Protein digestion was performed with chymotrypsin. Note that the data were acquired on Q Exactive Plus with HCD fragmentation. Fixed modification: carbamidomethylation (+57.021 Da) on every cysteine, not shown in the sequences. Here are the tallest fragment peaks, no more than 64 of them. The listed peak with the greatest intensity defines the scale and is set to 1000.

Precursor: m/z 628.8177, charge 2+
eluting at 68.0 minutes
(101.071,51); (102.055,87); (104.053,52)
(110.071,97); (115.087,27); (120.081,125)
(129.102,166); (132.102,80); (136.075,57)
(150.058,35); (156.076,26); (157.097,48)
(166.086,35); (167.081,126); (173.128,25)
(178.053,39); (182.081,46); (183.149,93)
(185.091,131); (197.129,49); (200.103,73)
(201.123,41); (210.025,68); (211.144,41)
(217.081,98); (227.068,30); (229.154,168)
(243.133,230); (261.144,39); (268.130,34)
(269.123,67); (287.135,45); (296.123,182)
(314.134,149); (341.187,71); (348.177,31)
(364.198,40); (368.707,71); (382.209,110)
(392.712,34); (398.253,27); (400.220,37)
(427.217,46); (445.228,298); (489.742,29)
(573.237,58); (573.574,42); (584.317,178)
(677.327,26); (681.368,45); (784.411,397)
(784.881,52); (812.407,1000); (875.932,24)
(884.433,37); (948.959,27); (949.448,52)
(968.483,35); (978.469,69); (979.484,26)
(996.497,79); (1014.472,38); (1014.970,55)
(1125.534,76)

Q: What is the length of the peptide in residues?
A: Its length is 12 residues.

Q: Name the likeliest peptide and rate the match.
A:
  AGLRGEPMPSEL 0.99

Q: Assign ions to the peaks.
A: 101.07 = a_2, 102.06 = imm E, 104.05 = imm M, 132.10 = y_1, 157.10 = int PS-CO, 167.08 = int PS-H2O, 185.09 = int PS, 217.08 = int SE, 243.13 = y_2-H2O, 261.14 = y_2, 296.12 = int PSE-H2O, 314.13 = int PSE, 341.19 = b_7^2, 348.18 = y_3, 398.25 = b_4, 427.22 = y_4-H2O, 445.23 = y_4, 489.74 = b_10-H2O^2, 584.32 = b_6, 681.37 = b_7, 784.41 = a_8, 812.41 = b_8, 996.50 = b_10, 1125.53 = b_11

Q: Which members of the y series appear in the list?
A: y1, y2, y3 and y4.

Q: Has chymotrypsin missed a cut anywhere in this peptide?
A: Total missed: 1 (after L3).

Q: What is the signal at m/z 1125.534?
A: The peak at m/z 1125.534 comes from b_11, that is, the first 11 residues (AGLRGEPMPSE), charge 1+.

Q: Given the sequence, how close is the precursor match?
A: Referenced to the computed m/z of 628.8188, the error is -1.8 ppm.